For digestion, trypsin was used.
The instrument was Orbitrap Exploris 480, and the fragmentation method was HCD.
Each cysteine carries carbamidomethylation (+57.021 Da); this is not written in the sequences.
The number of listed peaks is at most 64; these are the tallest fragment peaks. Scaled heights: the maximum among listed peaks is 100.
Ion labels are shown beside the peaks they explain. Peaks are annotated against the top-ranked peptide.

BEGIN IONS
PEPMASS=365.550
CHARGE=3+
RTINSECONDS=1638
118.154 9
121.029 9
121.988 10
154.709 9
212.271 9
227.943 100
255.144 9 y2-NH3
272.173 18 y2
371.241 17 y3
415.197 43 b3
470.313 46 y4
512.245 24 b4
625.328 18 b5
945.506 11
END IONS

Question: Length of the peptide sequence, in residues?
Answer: Length: 9 residues.

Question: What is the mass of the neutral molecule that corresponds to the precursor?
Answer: (m/z − 1.00728) × 3 = 1093.628 Da.

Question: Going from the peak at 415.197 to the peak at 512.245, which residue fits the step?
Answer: Peak-to-peak difference 97.048; matches proline (P), residue mass 97.053.

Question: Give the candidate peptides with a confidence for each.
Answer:
1. REEPLVVPR: 0.99

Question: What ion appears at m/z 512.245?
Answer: m/z 512.245 is assigned as b4, that is, the first 4 residues (REEP), charge 1+.

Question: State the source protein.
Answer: Probable cysteine--tRNA ligase, mitochondrial (Cars2, A0AAX6PTI2, Heterocephalus glaber), residues 53 to 61.

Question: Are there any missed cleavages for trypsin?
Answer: After R1; 1 in total.

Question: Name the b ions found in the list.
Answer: b3, b4 and b5.